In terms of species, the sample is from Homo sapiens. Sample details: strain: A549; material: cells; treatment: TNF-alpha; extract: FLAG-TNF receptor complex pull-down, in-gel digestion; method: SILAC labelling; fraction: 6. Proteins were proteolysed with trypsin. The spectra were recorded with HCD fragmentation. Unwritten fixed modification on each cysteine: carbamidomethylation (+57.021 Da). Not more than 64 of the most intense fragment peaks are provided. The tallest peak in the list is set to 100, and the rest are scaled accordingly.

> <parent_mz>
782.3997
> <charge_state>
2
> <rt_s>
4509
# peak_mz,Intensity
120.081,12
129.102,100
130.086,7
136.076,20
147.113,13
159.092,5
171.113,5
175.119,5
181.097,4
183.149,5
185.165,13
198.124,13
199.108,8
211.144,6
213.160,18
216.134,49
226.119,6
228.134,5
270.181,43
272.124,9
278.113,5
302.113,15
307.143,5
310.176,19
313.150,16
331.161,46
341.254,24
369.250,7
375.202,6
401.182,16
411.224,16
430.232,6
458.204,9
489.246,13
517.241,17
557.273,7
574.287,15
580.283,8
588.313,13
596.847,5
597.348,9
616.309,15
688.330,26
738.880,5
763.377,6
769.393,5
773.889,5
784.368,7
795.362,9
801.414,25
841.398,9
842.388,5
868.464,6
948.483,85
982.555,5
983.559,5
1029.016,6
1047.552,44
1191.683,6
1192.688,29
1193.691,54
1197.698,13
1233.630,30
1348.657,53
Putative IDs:
* SKDWVFLNYTYK: 0.99
Modified residues: none; Monoisotopic mass: 1562.7769 Da; Precursor mass error: +5.1 ppm; Explained intensity: 67%; Protein match: Serine/threonine-protein kinase 38-like (STK38L, Q9Y2H1); Protein positions: 433-444; Observed mass: 1562.785 Da
Fragment ions: 129.102 y1-H2O; 948.483 y7; 1348.657 y10; 216.134 b2; 331.161 b3; 1047.552 y8; 1233.630 y9; 688.330 y5; 801.414 y6; 136.076 Imm-Y; 310.176 y2; 517.241 b4; 411.224 y3; 313.150 b3-H2O; 401.182 internal DWV; 302.113 internal DW; 616.309 b5; 574.287 y4; 147.113 y1; 489.246 a4; 198.124 b2-H2O; 588.313 a5; 120.081 Imm-F; 199.108 b2-NH3; 130.086 y1-NH3; 763.377 b6; 375.202 internal FLN; 738.880 y11 2+; 159.092 Imm-W; 773.889 prec-NH3 2+; 278.113 internal NY; 228.134 internal LN